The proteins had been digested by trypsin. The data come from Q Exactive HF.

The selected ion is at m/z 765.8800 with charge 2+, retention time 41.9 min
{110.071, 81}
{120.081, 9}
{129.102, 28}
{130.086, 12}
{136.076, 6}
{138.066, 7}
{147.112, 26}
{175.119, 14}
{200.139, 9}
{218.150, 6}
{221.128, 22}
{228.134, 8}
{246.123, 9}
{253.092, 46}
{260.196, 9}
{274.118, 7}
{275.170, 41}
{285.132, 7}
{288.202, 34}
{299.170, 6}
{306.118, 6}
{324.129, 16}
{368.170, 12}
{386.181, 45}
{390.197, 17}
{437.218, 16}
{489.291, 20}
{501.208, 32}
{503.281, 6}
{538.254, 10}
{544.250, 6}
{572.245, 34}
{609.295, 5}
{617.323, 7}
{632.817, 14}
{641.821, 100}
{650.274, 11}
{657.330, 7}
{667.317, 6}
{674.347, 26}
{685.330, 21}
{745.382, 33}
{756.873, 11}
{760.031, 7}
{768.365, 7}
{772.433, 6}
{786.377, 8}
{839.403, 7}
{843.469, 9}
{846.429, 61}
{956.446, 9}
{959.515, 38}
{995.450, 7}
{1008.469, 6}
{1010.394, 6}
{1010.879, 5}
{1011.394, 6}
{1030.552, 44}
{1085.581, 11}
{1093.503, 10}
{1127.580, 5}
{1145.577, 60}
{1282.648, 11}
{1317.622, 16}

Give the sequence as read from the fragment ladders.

Precursor (2+) at m/z 765.8800: neutral mass 1529.745 Da.

From the C-terminus, the y series, with water plus one proton (19.018) as its origin:
y1 147.112: +128.094 = K
y2 218.150: +71.038 = A
y3 275.170: +57.020 = G
y4 390.197: +115.027 = D
y5 503.281: +113.084 = L/I
y6 617.323: +114.042 = N
y7 674.347: +57.024 = G
y8 745.382: +71.035 = A
y9 846.429: +101.047 = T
y10 959.515: +113.086 = L/I
y11 1030.552: +71.037 = A
y12 1145.577: +115.025 = D
Difference between MH+ and the last y ion: 385.18 = a stretch of undetermined residues

b series | from N-terminus | start H+ (1.007):
b? 386.181: +385.174 = a stretch of undetermined residues
b? 501.208: +115.027 = D
b? 572.245: +71.037 = A
b? 685.330: +113.085 = L/I
b? 786.377: +101.047 = T

The steps fix <385.174>DALTAGNLDGAK, where a mass stands for residues that they leave open. L stands for leucine or isoleucine, which have the same mass.

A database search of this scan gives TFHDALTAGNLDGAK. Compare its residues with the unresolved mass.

The gap of 385.174 is TFH, calculated 385.175.
Total: 1529.747 Da calculated, 1529.745 Da from the precursor.

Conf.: almost certain
Assigned peaks: 110.071: immonium H, 120.081: immonium F, 129.102: y1-H2O, 130.086: y1-NH3, 147.112: y1, 200.139: y2-H2O, 218.150: y2, 221.128: a2, 228.134: NL internal, 253.092: HD internal, 275.170: y3, 285.132: FH internal, 324.129: HDA internal, 368.170: b3-H2O, 386.181: b3, 390.197: y4, 501.208: b4, 503.281: y5, 544.250: a5, 572.245: b5, 617.323: y6, 632.817: y13-H2O(2+), 641.821: y13(2+), 657.330: a6, 667.317: b6-H2O, 674.347: y7, 685.330: b6, 745.382: y8, 756.873: p-H2O(2+), 768.365: b7-H2O, 786.377: b7, 839.403: b8-H2O, 846.429: y9, 959.515: y10, 1030.552: y11, 1145.577: y12